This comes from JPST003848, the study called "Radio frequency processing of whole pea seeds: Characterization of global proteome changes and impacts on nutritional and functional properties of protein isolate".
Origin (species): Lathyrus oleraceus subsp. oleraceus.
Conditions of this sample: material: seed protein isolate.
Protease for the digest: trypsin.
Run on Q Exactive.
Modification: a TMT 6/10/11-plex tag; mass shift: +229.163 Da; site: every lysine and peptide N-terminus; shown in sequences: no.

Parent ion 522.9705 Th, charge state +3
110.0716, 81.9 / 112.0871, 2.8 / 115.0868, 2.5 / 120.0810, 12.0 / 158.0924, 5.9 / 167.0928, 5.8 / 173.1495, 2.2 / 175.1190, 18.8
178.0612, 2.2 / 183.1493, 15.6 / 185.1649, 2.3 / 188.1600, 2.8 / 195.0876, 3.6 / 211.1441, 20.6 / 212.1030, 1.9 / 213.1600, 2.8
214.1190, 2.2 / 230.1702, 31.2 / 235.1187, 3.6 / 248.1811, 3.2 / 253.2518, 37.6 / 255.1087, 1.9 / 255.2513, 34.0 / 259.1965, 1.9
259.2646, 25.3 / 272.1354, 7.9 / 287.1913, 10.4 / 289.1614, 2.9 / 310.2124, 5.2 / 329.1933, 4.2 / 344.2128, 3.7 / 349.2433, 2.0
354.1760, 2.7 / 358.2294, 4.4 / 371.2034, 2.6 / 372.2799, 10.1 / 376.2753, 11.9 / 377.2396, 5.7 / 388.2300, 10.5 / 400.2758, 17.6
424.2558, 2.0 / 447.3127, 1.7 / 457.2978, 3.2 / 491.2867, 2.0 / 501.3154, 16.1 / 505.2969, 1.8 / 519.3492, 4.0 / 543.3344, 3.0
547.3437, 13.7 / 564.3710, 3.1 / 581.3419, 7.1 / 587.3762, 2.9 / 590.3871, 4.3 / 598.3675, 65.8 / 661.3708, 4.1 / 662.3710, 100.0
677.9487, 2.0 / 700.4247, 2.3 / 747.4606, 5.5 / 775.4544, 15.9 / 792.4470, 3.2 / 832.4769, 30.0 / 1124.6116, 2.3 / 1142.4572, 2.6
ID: GLFDLGHPLVNR
Chance of being right: 0.99
Mods: only the fixed ones | Chemical formula: C69[13C]4H116N19[15N]O18 | Theoretical neutral mass: 1565.8881 Da | Mass error: +1.0 ppm | Intensity explained: 75% | Cleavages seen: 11 of 11 | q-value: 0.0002 | Order taken from the database: none
Marked peaks: {"110.0716": "imm(H)", "112.0871": "imm(R-NH3)", "120.0810": "imm(F)", "158.0924": "y1-NH3", "167.0928": "int. GH-CO", "175.1190": "y1", "183.1493": "int. PL-CO", "185.1649": "int. LV-CO", "195.0876": "int. GH", "211.1441": "int. PL", "213.1600": "int. LV", "214.1190": "int. VN", "230.1702": "tag ion", "235.1187": "int. HP", "259.1965": "a1", "272.1354": "y2-NH3", "287.1913": "b1", "289.1614": "y2", "310.2124": "int. PLV", "371.2034": "y3-NH3", "372.2799": "a2", "388.2300": "y3", "400.2758": "b2", "424.2558": "int. PLVN", "501.3154": "y4", "519.3492": "a3", "547.3437": "b3", "581.3419": "y5-NH3", "598.3675": "y5", "662.3710": "b4", "747.4606": "a5", "775.4544": "b5", "792.4470": "y7", "832.4769": "b6"}